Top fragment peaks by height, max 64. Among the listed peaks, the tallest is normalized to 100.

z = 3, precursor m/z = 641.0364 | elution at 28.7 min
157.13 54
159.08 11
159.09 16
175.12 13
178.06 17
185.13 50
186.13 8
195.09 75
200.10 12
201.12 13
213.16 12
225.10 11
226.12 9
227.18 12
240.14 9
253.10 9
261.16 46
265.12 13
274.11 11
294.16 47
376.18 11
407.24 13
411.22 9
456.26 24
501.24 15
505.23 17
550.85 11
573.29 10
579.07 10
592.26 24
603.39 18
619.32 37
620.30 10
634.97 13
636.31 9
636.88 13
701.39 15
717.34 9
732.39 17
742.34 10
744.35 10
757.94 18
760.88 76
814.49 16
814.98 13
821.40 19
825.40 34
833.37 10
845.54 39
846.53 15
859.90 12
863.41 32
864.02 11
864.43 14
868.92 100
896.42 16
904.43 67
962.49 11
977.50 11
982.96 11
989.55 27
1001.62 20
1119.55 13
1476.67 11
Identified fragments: [(195.09, "b2"), (294.16, "b3"), (1001.62, "y9"), (757.94, "y14^2"), (603.39, "y5"), (701.39, "y13^2"), (636.88, "y12^2"), (407.24, "b4"), (175.12, "y1"), (864.02, "y16^2"), (977.50, "b10"), (550.85, "y10^2")]
Top candidate: GHVLIEGDVGVGK[+57.0215]TTLLR
Reliability: 0.70

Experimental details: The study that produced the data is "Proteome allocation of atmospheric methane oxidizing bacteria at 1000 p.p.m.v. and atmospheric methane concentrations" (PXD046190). Organisms in this study: Methylocystis rosea SV97 and Methylocapsa palsarum. The study asks how atmospheric methane-oxidizing bacteria adjust their proteome to grow on air. Filter cultures of three strains (Methylocapsa gorgona MG08, Methylocystis rosea SV97, Methylocapsa palsarum NE2) were grown on air (~1.9 p.p.m.v. CH4) for seven months or on ~1000 p.p.m.v. CH4 in air for two weeks. Their proteomes were compared by label-free LC-MS/MS. Recorded for this sample: strain: MG08; material: cells from filter culture. The peptides come from proteins digested with trypsin. Data were collected with HCD fragmentation on Orbitrap Exploris 480.